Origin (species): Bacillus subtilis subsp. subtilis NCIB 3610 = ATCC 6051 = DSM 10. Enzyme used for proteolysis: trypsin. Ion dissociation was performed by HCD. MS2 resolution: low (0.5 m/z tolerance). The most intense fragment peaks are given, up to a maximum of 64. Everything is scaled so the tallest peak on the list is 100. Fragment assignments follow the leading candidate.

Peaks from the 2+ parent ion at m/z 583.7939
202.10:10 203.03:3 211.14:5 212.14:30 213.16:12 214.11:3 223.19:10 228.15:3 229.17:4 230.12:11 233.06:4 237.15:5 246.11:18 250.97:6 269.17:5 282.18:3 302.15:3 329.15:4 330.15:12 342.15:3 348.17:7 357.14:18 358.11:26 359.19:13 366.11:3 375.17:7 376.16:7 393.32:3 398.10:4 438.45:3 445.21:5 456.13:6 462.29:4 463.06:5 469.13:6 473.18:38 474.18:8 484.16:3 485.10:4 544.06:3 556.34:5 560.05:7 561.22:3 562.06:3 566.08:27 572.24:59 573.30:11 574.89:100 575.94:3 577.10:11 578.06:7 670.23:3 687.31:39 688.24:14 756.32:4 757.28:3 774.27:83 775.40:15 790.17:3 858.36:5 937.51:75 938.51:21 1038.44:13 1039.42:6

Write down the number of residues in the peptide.
Peptide length = 10 residues.

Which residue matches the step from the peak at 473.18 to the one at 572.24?
Spacing 99.06 -> valine (V), residue mass 99.07.

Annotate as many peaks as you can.
prec-H2O(2+) at 574.89; y(7) at 774.27; y(8) at 937.51; y(5) at 572.24; y(6) at 687.31; y(4) at 473.18; b(2)-H2O at 212.14; y(8)+i at 938.51; y(2) at 246.11; y(7)+i at 775.40; y(6)+i at 688.24; y(3) at 359.19; y(9) at 1038.44; y(5)+i at 573.30; b(2) at 230.12; b(5)-H2O at 577.10; a(2) at 202.10; y(4)+i at 474.18; b(3)-H2O at 375.17; y(4)-NH3 at 456.13; y(9)+i at 1039.42; y(8)(2+) at 469.13; b(4)-NH3 at 463.06; y(7)-H2O at 756.32; y(2)-H2O at 228.15; y(3)-NH3 at 342.15; y(6)-NH3 at 670.23

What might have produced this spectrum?
QTYSDVNLAR
Assignment confidence: high

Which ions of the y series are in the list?
y2, y3, y4, y5, y6, y7, y8 and y9.

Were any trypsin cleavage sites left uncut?
No.

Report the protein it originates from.
Polyketide synthase PksN (pksN, O31782), residues 3057 to 3066.

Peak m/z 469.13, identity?
That peak, m/z 469.13, is y(8)(2+): the last 8 residues (YSDVNLAR), charge 2+.